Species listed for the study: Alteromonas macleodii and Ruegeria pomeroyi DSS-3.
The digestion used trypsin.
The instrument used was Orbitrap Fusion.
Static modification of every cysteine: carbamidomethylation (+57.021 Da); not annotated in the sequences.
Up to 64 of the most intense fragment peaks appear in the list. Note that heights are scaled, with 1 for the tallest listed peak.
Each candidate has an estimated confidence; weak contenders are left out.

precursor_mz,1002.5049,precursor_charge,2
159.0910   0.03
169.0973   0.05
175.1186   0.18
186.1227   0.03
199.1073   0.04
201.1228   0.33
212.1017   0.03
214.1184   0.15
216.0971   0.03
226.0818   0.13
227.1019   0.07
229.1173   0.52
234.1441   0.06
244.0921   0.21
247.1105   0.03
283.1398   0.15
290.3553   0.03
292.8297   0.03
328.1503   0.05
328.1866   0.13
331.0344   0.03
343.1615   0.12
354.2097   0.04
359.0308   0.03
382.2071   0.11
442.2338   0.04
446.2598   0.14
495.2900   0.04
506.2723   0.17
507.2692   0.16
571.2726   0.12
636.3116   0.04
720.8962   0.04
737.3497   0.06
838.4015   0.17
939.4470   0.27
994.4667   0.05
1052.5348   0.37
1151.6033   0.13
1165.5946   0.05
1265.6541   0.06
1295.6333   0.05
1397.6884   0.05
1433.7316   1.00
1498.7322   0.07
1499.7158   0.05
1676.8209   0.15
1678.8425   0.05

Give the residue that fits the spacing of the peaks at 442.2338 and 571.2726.
Delta = 129.0388; match: glutamate (E) (residue mass 129.0426).

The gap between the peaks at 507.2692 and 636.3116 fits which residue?
A residue mass of 129.0426, that of glutamate (E), matches the observed gap of 129.0424.

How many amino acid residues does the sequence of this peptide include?
Length: 18 residues.

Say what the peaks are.
175.1186 [y1 +R] | 507.2692 [y4 +FAN] | 636.3116 [y5 +E] | 737.3497 [y6 +T] | 838.4015 [y7 +T] | 939.4470 [y8 +T] | 1052.5348 [y9 +L] | 1151.6033 [y10 +V] | 1265.6541 [y11 +N] | 1433.7316 [y13 +PA] | 1676.8209 [y15 +NE] | 229.1173 [b2 +DL] | 328.1866 [b3 +V] | 442.2338 [b4 +N] | 571.2726 [b5 +E] | 201.1228 [a2] | 169.0973 [internal PA] | 186.1227 [internal VN-CO] | 199.1073 [internal EP-CO] | 214.1184 [internal VN] | 216.0971 [internal NE-CO] | 226.0818 [internal NE-H2O] | 227.1019 [internal EP] | 244.0921 [internal NE] | 283.1398 [internal PAN] | 343.1615 [internal VNE] | 382.2071 [internal PANV] | 495.2900 [internal PANVL]

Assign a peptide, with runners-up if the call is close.
DLVNEPANVLTTTEFANR (confidence 0.99)

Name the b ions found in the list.
b2, b3, b4 and b5.

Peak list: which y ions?
y1, y4, y5, y6, y7, y8, y9, y10, y11, y13 and y15.

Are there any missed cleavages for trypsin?
No.

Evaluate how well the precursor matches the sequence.
The calculated m/z is 1002.5053, so the error is -0.4 ppm.